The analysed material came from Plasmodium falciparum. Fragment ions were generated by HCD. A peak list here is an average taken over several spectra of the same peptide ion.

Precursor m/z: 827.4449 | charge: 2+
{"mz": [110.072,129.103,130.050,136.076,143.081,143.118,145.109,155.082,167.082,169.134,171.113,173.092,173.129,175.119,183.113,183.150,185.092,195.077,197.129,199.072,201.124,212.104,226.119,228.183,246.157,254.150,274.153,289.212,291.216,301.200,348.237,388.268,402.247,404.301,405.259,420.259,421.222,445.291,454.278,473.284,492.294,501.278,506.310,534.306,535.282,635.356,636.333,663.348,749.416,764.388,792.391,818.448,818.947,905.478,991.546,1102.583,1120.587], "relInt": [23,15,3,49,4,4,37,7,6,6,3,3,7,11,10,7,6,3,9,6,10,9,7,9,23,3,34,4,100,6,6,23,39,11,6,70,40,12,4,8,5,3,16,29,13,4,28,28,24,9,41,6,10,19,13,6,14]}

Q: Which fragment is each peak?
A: y1 +K(itraq4) 291.216; y2 +E 420.259; y3 +D 535.282; y4 +T 636.333; y5 +L 749.416; y7 +EL 991.546; y8 +E 1120.587; b1 +(itraq4)-E 274.153; b2 +F 421.222; b3 +L 534.306; b4 +E 663.348; b5 +E 792.391; b6 +L 905.478; y2-H2O 402.247; y8-H2O 1102.583; a1 246.157; a3 506.310; a4 635.356; a5 764.388; prec-H2O++ 818.448; whole tag 145.109; prec-H2O++ iso1 818.947

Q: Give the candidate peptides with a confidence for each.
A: (itraq4)-EFLEELLTDEK(itraq4)
Estimated confidence: 99%

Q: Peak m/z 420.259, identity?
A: The signal at m/z 420.259 is annotated y2: the last 2 residues (EK), charge 1+.